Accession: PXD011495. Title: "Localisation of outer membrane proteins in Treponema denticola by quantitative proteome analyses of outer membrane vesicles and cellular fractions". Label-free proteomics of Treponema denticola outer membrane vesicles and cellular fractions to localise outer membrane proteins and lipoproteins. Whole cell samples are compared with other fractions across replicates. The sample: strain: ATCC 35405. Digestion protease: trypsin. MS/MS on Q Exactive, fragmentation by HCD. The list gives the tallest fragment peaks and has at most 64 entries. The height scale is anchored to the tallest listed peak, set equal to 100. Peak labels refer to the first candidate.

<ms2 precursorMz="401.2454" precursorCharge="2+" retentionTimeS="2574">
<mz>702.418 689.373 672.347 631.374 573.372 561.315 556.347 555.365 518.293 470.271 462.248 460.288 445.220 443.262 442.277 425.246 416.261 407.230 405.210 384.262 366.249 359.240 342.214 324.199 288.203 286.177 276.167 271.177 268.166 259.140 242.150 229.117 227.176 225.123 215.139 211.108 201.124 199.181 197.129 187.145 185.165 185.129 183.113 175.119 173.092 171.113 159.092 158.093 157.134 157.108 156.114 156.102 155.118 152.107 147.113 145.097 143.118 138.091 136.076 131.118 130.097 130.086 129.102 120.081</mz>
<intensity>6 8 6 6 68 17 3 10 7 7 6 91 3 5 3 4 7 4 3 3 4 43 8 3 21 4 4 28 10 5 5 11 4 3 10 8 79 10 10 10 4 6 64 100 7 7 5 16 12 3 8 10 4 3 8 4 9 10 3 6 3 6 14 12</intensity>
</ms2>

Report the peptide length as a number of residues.
Number of residues: 7.

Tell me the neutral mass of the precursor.
Neutral mass = 2 × (m/z − 1.00728) = 800.476 Da.

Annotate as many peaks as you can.
- 175.119: y1+ +R
- 288.203: y2+ +I
- 359.240: y3+ +A
- 460.288: y4+ +T
- 573.372: y5+ +L
- 229.117: b2+ +EV
- 157.108: y1-H2O+
- 158.093: y1-NH3+
- 271.177: y2-NH3+
- 342.214: y3-NH3+
- 442.277: y4-H2O+
- 443.262: y4-NH3+
- 555.365: y5-H2O+
- 556.347: y5-NH3+
- 211.108: b2-H2O+
- 201.124: a2+
- 145.097: internal TA-CO
- 157.134: internal AI-CO
- 173.092: internal TA
- 185.129: internal AI
- 187.145: internal LT-CO
- 197.129: internal LT-H2O
- 215.139: internal LT
- 268.166: internal LTA-H2O
- 286.177: internal LTA

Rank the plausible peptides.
{"EVLTAIR": "99%"}

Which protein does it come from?
Methyl-accepting chemotaxis protein (TDE_2549, Q73JZ0), residues 612 to 618 (other genes whose proteins hold it: 2).

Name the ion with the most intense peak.
m/z 175.119 represents y1+, namely the last residue (R), charge 1+.